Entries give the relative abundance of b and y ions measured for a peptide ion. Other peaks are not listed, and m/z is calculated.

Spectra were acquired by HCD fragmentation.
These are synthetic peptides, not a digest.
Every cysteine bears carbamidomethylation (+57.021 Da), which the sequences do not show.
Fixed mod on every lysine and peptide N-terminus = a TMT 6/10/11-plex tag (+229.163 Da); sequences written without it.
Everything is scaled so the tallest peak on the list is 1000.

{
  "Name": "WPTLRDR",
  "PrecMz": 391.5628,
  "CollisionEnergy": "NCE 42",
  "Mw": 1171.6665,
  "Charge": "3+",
  "data": [[175.119, 950, "y1"], [223.627, 20, "y3^2"], [280.169, 40, "y4^2"], [290.146, 260, "y2"], [330.693, 40, "y5^2"], [379.219, 380, "y6^2"], [416.250, 1000, "b1"], [442.271, 10, "b5^2"], [513.302, 20, "b2"], [559.331, 10, "y4"], [614.350, 70, "b3"], [660.379, 30, "y5"], [757.432, 50, "y6"]]
}

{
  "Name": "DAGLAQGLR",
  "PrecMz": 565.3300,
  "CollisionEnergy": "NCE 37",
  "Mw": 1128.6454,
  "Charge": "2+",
  "data": [[175.119, 530, "y1"], [288.203, 20, "y2"], [345.197, 300, "b1"], [416.234, 110, "b2"], [473.256, 350, "b3"], [544.320, 120, "y5"], [586.340, 710, "b4"], [657.377, 540, "b5"], [714.426, 170, "y7"], [785.463, 1000, "y8"], [842.457, 400, "b7"], [955.541, 140, "b8"]]
}

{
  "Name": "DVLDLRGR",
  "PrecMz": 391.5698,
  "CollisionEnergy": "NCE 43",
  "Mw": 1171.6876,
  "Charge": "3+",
  "data": [[175.119, 280, "y1"], [194.624, 90, "y3^2"], [232.140, 470, "y2"], [251.166, 830, "y4^2"], [308.680, 10, "y5^2"], [345.197, 1000, "b1"], [388.242, 10, "y3"], [414.756, 30, "y7^2"], [444.266, 290, "b2"], [501.326, 20, "y4"], [557.350, 60, "b3"], [672.377, 80, "b4"]]
}

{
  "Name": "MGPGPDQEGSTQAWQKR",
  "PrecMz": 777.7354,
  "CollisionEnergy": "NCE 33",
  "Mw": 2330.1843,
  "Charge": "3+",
  "data": [[175.119, 550, "y1"], [266.692, 30, "y2^2"], [330.721, 40, "y3^2"], [361.211, 850, "b1"], [418.232, 870, "b2"], [423.761, 70, "y4^2"], [459.280, 60, "y5^2"], [523.309, 60, "y6^2"], [532.377, 110, "y2"], [572.306, 1000, "b4"], [573.833, 70, "y7^2"], [617.349, 60, "y8^2"], [645.859, 310, "y9^2"], [660.435, 150, "y3"], [669.359, 30, "b5"], [710.381, 90, "y10^2"], [774.410, 460, "y11^2"], [784.386, 900, "b6"], [831.924, 50, "y12^2"], [846.515, 210, "y4"], [880.450, 190, "y13^2"], [908.961, 140, "y14^2"], [912.445, 230, "b7"], [917.552, 230, "y5"], [957.487, 240, "y15^2"], [985.998, 320, "y16^2"], [1041.487, 170, "b8"], [1045.610, 120, "y6"], [1079.044, 110, "b16^2"], [1098.509, 100, "b9"], [1146.658, 120, "y7"], [1185.541, 60, "b10"], [1233.690, 90, "y8"], [1286.588, 30, "b11"], [1290.712, 290, "y9"], [1414.647, 50, "b12"], [1419.754, 150, "y10"], [1485.684, 30, "b13"], [1547.813, 90, "y11"], [1662.840, 40, "y12"], [1759.892, 60, "y13"], [1799.822, 20, "b15"], [1816.914, 90, "y14"]]
}

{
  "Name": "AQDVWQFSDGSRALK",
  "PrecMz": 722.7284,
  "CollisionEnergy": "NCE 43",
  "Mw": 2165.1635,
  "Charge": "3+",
  "data": [[301.207, 260, "b1"], [358.753, 20, "y4^2"], [376.276, 370, "y1"], [402.269, 30, "y5^2"], [429.266, 160, "b2"], [430.779, 580, "y6^2"], [488.293, 30, "y7^2"], [489.360, 190, "y2"], [531.809, 20, "y8^2"], [544.293, 1000, "b3"], [560.397, 190, "y3"], [605.343, 20, "y9^2"], [643.361, 390, "b4"], [669.372, 30, "y10^2"], [762.412, 40, "y11^2"], [803.894, 10, "b12^2"], [811.946, 30, "y12^2"], [829.441, 90, "b5"], [860.552, 110, "y6"], [869.460, 10, "y13^2"], [957.499, 60, "b6"], [975.578, 10, "y7"], [1062.610, 30, "y8"], [1104.568, 20, "b7"], [1209.679, 20, "y9"], [1306.627, 20, "b9"], [1337.737, 20, "y10"], [1523.817, 20, "y11"]]
}

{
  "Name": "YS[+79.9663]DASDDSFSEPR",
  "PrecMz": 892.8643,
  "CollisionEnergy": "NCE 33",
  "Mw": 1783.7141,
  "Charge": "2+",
  "data": [[175.119, 130, "y1"], [272.172, 1000, "y2"], [393.234, 160, "b1"], [488.246, 40, "y4"], [675.259, 150, "b3"], [722.347, 460, "y6"], [746.296, 30, "b4"], [837.374, 220, "y7"], [948.355, 60, "b6"], [1039.433, 40, "y9"], [1063.382, 60, "b7"], [1110.470, 230, "y10"], [1225.497, 60, "y11"]]
}

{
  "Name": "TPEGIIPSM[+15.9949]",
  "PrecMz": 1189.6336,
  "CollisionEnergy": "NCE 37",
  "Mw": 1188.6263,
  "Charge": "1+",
  "data": [[166.053, 40, "y1"], [253.085, 70, "y2"], [331.218, 620, "b1"], [350.138, 150, "y3"], [463.222, 20, "y4"], [557.313, 230, "b3"], [614.335, 960, "b4"], [727.419, 1000, "b5"], [840.503, 330, "b6"]]
}

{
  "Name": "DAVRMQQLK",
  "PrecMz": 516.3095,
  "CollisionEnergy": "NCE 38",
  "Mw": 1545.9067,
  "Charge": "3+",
  "data": [[245.184, 20, "y2^2"], [336.206, 310, "b4^2"], [345.197, 350, "b1"], [376.276, 1000, "y1"], [401.726, 70, "b5^2"], [416.234, 440, "b2"], [438.762, 20, "y5^2"], [465.755, 80, "b6^2"], [489.360, 650, "y2"], [515.303, 440, "b3"], [529.784, 200, "b7^2"], [566.347, 80, "y7^2"], [586.326, 140, "b8^2"], [601.866, 840, "y8^2"], [617.418, 350, "y3"], [745.477, 150, "y4"], [802.444, 40, "b5"], [876.517, 110, "y5"], [930.503, 30, "b6"]]
}

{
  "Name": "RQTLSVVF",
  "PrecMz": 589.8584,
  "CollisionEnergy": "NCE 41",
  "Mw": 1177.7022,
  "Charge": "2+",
  "data": [[166.086, 200, "y1"], [265.155, 90, "y2"], [364.734, 140, "b4^2"], [386.271, 110, "b1"], [408.250, 1000, "b5^2"], [457.785, 270, "b6^2"], [507.319, 60, "b7^2"], [514.330, 20, "b2"], [615.378, 50, "b3"], [728.462, 90, "b4"], [815.494, 590, "b5"], [914.562, 220, "b6"], [1013.630, 20, "b7"]]
}

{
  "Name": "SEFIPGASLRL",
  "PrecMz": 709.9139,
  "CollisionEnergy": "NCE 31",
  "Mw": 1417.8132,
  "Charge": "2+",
  "data": [[288.203, 22, "y2"], [317.202, 111, "b1"], [446.245, 267, "b2"], [593.313, 422, "b3"], [616.378, 44, "y6"], [644.367, 244, "b10^2"], [706.397, 1000, "b4"], [713.430, 755, "y7"], [826.515, 111, "y8"], [860.472, 89, "b6"], [931.509, 111, "b7"], [973.583, 178, "y9"], [1018.541, 89, "b8"], [1102.625, 133, "y10"], [1131.625, 44, "b9"]]
}